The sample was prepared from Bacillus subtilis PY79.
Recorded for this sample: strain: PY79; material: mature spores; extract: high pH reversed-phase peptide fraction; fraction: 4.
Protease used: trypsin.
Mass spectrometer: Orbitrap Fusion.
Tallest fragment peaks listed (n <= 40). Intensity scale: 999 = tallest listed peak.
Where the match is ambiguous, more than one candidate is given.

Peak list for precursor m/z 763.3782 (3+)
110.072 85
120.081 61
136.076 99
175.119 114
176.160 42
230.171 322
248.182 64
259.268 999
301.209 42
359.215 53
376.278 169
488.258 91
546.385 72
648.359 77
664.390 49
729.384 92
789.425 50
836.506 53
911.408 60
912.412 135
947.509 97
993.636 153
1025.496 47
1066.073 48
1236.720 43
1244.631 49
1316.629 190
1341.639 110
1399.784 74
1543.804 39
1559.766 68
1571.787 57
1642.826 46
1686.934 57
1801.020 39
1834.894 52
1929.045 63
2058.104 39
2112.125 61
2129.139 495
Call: unidentified